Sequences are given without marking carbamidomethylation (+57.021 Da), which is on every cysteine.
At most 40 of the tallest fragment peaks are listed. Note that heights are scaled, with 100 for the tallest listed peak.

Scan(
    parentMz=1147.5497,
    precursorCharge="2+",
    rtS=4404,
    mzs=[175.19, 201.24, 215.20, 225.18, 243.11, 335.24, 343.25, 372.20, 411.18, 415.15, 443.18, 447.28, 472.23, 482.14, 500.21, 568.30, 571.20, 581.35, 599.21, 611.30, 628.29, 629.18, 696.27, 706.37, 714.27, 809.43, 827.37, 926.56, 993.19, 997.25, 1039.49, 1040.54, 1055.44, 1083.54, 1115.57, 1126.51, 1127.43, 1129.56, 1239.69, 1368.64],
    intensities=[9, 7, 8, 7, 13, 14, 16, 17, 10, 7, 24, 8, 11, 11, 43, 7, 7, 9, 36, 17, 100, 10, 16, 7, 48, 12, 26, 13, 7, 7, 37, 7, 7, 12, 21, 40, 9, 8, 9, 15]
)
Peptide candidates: {"(ac)-AEEAGVDLVEISPNAEPPVCR": "probable"}
Formula: C97H156N26O36S
Theoretical neutral mass: 2293.0896 Da
Mass error: -2.1 ppm
Intensity explained: 84%
Bonds covered: 14 of 20
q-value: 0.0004
Observed mass: 2293.085 Da
Stretches of unproven order: A1-E2, P13-E16, P17-V19
What each peak is:
ion	m/z
y1	175.19
y2	335.24
y5	628.29
y9	1039.49
y10	1126.51
y11	1239.69
y12	1368.64
b2	243.11
b3	372.20
b4	443.18
b5	500.21
b6	599.21
b7	714.27
b8	827.37
b10	1055.44
b2-H2O	225.18
b5-H2O	482.14
b6-H2O	581.35
b7-H2O	696.27
b8-H2O	809.43
a2	215.20
a4	415.15
a5	472.23
a6	571.20
y5-NH3 or y11-H2O²⁺	611.30
b9 or y17²⁺	926.56
y5+i	629.18
y9+i	1040.54
y10+i	1127.43

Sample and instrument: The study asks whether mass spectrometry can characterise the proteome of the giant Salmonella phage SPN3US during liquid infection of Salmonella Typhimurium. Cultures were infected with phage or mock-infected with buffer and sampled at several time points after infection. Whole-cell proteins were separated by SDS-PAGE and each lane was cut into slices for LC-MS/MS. Sample conditions: organism: Salmonella enterica serovar Typhimurium; material: cells; medium: M9CA medium with glucose. Protein cleavage by trypsin. These spectra were measured on Orbitrap Fusion Lumos. Fragments were measured at unit resolution, so match them within 0.5 m/z.